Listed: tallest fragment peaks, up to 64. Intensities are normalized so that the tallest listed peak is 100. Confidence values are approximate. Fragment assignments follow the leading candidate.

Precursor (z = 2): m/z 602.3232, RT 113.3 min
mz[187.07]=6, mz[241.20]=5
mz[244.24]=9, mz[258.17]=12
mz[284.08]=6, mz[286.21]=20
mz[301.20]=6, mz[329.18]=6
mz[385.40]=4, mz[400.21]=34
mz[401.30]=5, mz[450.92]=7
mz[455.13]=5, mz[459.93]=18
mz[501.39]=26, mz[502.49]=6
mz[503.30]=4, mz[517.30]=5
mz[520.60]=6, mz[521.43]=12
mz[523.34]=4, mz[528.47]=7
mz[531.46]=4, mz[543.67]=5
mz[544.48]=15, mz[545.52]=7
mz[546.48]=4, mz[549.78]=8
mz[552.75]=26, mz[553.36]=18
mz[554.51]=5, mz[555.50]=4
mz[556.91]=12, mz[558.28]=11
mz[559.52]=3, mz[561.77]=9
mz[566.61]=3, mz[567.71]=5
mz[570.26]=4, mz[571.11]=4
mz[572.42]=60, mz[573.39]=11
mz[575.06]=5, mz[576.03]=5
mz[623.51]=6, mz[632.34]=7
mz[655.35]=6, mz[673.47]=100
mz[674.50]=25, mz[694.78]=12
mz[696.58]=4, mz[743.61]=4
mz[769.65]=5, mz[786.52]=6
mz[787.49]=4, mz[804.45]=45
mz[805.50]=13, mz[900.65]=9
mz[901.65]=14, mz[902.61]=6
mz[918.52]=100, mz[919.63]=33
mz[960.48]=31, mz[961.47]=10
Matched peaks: 244.24: y(2), 501.39: y(4), 572.42: y(5), 673.47: y(6), 804.45: y(7), 918.52: y(8), 459.93: y(8)²⁺, 552.75: y(9)²⁺, 286.21: b(2), 400.21: b(3), 632.34: b(5), 960.48: b(8), 655.35: y(6)-H2O, 258.17: a(2), 401.30: b(3) 13C, 502.49: y(4) 13C, 573.39: y(5) 13C, 674.50: y(6) 13C, 805.50: y(7) 13C, 919.63: y(8) 13C, 961.47: b(8) 13C
Match: VWNMTATRPK, firm, 99%
Formula: C53H86N16O14S
Calculated mass: 1202.6230 Da
Precursor error: +7.3 ppm
Order not fixed by the main ion series: T7-R8, P9-K10

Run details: Source species: Homo sapiens. The sample: material: testis decellularized extracellular matrix; clinical group: idiopathic non-obstructive azoospermia; extract: urea/thiourea/CHAPS/Zwittergent solubilized ECM proteins, tryptic FASP digest. The protein sample was treated with trypsin for digestion. MS/MS acquired on LTQ Orbitrap. Fragment tolerance: 0.5 m/z.